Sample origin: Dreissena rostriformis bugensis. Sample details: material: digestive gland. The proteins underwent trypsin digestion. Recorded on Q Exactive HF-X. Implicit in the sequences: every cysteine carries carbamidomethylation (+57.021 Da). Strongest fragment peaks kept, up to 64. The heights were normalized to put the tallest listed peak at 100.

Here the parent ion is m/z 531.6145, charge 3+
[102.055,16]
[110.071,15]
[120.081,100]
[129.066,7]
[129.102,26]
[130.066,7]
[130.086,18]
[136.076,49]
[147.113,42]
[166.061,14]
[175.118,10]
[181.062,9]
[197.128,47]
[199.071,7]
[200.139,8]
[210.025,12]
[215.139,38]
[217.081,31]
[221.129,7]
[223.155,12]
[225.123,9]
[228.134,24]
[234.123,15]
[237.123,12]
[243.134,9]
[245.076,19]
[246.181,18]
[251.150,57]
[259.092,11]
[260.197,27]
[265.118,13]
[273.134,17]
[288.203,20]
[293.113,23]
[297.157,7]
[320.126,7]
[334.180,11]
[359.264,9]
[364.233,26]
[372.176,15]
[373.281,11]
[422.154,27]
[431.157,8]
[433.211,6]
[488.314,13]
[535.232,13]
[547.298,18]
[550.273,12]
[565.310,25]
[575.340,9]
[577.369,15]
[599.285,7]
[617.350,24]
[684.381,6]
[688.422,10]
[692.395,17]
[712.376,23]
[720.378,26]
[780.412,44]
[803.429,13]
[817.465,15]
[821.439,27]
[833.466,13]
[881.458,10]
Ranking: {"IHISNFTYEELVK": "99%"}
Mods: none; Molecular formula: C74H113N17O22; Calculated mass: 1591.8246 Da; Bonds covered: 9 of 12; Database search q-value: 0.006; Observed mass: 1591.822 Da; Residues whose order the peaks leave open: I1-H2, S4-N5
Peak annotations: imm(F) at 120.081 | b2 at 251.150 | imm(Y) at 136.076 | y6 at 780.412 | y1 at 147.113 | int. EL-CO at 215.139 | int. YEE at 422.154 | y1-H2O at 129.102 | b3 at 364.233 | b5 at 565.310 | y5 at 617.350 | int. YE at 293.113 | b6 at 712.376 | b5-H2O at 547.298 | y1-NH3 at 130.086 | y2 at 246.181 | imm(E) at 102.055 | int. EEL at 372.176 | imm(H) at 110.071 | int. TY at 265.118 | a2 at 223.155 | int. TY-CO at 237.123 | int. EE at 259.092 | y7 at 881.458 | int. EL at 243.134 | y3 at 359.264 | int. EL-H2O at 225.123 | a6 at 684.381